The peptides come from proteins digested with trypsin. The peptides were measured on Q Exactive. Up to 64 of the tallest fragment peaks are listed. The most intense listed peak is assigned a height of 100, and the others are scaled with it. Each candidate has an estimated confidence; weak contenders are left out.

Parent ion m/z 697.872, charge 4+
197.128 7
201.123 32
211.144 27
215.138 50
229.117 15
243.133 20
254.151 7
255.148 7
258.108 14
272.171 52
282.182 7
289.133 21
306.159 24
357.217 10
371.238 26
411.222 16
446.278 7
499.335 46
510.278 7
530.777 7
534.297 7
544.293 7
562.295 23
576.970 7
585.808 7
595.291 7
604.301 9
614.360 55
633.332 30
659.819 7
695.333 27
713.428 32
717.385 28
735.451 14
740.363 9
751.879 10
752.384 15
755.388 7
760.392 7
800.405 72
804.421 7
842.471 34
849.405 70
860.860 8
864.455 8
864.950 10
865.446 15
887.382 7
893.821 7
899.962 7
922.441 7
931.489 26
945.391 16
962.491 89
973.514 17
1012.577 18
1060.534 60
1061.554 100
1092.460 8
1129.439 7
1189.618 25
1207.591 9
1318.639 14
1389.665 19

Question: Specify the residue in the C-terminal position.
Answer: That is arginine (R).

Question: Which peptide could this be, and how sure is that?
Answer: [Gln->pyro-Glu]-QILSHATDLVKPLAEESMEVDKVPR
Posterior probability: 99%

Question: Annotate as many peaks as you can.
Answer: a2 (197.128) | internal-LS (201.123) | internal-PL (211.144) | internal-DL (229.117) | y2-NH3 (255.148) | y2 (272.171) | internal-PLA (282.182) | y6^2 (357.217) | y3 (371.238) | internal-PLAE (411.222) | y4 (499.335) | y9^2 (530.777) | b5-H2O (544.293) | b5 (562.295) | b16^3 (576.970) | y10^2 (595.291) | y5 (614.360) | b6 (633.332) | y11^2 (659.819) | y12^2 (695.333) | y6 (713.428) | y13^2 (751.879) | y13^2 iso1 (752.384) | y14^2 (800.405) | y7 (842.471) | b8 (849.405) | y15^2 (864.455) | b16^2 (864.950) | b16^2 iso1 (865.446) | b17-NH3^2 (899.962) | b9 (962.491) | y8 (973.514) | y9 (1060.534) | b10 (1061.554) | y11 (1318.639) | y12 (1389.665)